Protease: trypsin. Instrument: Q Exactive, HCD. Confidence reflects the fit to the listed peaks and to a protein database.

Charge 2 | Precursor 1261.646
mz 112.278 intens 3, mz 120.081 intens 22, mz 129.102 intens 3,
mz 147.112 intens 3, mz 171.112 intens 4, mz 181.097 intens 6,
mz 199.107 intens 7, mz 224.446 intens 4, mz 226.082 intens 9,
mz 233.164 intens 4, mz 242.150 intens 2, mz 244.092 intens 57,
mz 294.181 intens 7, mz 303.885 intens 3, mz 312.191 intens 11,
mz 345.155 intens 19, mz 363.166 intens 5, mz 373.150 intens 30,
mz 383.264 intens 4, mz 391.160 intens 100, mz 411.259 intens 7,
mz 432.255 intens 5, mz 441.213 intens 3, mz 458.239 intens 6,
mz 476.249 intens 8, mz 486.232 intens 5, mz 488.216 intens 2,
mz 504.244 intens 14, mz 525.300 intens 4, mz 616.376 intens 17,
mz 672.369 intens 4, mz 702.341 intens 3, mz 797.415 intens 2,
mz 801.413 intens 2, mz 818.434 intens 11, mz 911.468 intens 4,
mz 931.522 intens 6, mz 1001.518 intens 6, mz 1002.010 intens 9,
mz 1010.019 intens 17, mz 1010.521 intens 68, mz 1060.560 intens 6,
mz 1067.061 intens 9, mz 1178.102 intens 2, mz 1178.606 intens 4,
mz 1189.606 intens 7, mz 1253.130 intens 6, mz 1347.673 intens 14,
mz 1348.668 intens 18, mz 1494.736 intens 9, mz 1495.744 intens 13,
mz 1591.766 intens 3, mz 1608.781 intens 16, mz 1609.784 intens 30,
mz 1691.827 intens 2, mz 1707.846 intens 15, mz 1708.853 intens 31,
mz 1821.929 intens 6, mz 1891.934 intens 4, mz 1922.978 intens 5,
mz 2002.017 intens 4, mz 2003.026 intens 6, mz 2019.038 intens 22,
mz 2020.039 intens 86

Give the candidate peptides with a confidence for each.
ENFIPTIVNFSAEEISDAIREK, probability 0.99

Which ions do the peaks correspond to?
391.160 (b3), 1010.521 (b9-18), 244.092 (b2), 1609.784 (y14+i), 373.150 (b3-18), 2019.038 (y18), 120.081 (imm. F), 1348.668 (y12+i), 1010.019 (y18^2), 616.376 (y5), 1608.781 (y14), 1707.846 (y15), 504.244 (b4), 1347.673 (y12), 1495.744 (y13+i), 312.191 (internal-IPT), 818.434 (y7), 226.082 (b2-18), 1494.736 (y13), 476.249 (a4), 411.259 (internal-PTIV), 1189.606 (y10), 294.181 (internal-IPT-18), 199.107 (internal-PT), 1060.560 (y9), 181.097 (internal-PT-18), 931.522 (y8), 2003.026 (y18-17+i), 1253.130 (precursor-17^2), 363.166 (a3), 486.232 (b4-18), 432.255 (y3), 2002.017 (y18-17), 672.369 (internal-PTIVNF), 525.300 (internal-PTIVN), 171.112 (internal-PT-28), 1591.766 (b14), 702.341 (b6), 147.112 (y1), 129.102 (y1-18), 797.415 (b7-18), 801.413 (y7-17)

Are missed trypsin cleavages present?
After R20; 1 in total.

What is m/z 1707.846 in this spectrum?
m/z 1707.846 = y15; the last 15 residues (VNFSAEEISDAIREK), charge 1+.